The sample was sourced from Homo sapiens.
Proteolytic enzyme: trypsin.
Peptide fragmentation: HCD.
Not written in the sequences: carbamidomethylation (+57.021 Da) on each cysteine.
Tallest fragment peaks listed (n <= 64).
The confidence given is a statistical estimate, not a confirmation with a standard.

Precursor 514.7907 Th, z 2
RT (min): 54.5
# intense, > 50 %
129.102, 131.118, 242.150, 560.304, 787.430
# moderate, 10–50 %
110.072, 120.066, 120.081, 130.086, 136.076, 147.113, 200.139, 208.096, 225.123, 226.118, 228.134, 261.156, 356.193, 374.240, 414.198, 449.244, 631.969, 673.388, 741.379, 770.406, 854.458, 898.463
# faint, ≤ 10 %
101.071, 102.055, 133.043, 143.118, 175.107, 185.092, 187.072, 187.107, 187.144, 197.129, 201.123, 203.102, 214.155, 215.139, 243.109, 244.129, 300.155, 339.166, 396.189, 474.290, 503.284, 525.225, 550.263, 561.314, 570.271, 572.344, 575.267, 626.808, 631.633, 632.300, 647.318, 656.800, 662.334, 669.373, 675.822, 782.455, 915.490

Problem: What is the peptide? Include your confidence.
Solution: LQNLGELNK
How sure: very strong, 99%

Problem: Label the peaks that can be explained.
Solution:
  101.071 immonium Q
  102.055 immonium E
  129.102 y1-H2O
  130.086 y1-NH3
  147.113 y1
  187.072 internal GE
  200.139 internal NL-CO
  214.155 a2
  225.123 b2-NH3
  228.134 internal NL
  242.150 b2
  243.109 internal QN
  244.129 y2-NH3
  261.156 y2
  300.155 internal LGE
  339.166 b3-NH3
  356.193 b3
  374.240 y3
  414.198 internal NLGE
  449.244 y8-H2O^2+
  503.284 y4
  560.304 y5
  673.388 y6
  770.406 y7-NH3
  787.430 y7
  898.463 y8-NH3
  915.490 y8

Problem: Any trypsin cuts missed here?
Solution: None.

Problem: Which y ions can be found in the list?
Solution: y1, y2, y3, y4, y5, y6, y7 and y8.

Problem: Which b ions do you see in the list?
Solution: b2 and b3.

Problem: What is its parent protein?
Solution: Sestrin-1 (SESN1, Q9Y6P5), residues 161 to 169.